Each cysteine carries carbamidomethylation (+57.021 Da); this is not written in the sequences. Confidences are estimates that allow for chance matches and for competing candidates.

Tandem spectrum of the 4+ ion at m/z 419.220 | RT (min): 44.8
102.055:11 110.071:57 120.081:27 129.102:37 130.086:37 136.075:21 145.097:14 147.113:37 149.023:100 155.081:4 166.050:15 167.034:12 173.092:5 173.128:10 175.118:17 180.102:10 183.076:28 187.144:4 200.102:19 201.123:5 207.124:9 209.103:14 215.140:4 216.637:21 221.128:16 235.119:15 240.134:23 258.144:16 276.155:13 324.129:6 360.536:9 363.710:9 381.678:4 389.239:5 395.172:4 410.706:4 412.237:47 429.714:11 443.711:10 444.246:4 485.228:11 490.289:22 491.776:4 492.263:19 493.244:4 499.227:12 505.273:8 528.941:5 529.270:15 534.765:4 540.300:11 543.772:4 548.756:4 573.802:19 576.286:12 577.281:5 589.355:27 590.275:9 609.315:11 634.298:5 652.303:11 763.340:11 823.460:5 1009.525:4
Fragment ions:
- 147.113: y1
- 276.155: y2
- 389.239: y3
- 490.289: y4
- 589.355: y5
- 363.710: y6²⁺
- 823.460: y7
- 412.237: y7²⁺
- 1009.525: y9
- 505.273: y9²⁺
- 573.802: y10²⁺
- 609.315: y11²⁺
- 444.246: y12³⁺
- 492.263: y14³⁺
- 200.102: b2
- 129.102: y1-H2O
- 130.086: y1-NH3
- 258.144: y2-H2O
- 183.076: b2-NH3
- 173.128: internal SL-CO
- 187.144: internal TL-CO
- 201.123: internal SL
- 207.124: internal PH-CO
- 209.103: internal AH
- 215.140: internal TL
- 235.119: internal PH
- 324.129: internal HGE
- 102.055: imm(E)
- 110.071: imm(H)
Peptide call: AQGSLAHGEPHVTLEK
Posterior probability: 99%
Molecular formula: C72H116N22O24
Share of listed intensity explained: 52%
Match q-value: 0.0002
Species: Mus musculus
Order not fixed by the main ion series: A1-Q2, G3-S4, G8-E9

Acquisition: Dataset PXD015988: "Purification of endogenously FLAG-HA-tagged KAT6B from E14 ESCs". The sample analysed here came from Mus musculus. Endogenous KAT6B was tagged at its N-terminus with FLAG-HA by CRISPR editing in mouse E14 embryonic stem cells, and KAT6B with its associated proteins was purified from nuclear extract by anti-FLAG affinity purification to identify interaction partners. Three replicate purifications were analysed. Protease: trypsin. These are HCD spectra acquired on Orbitrap Fusion Lumos.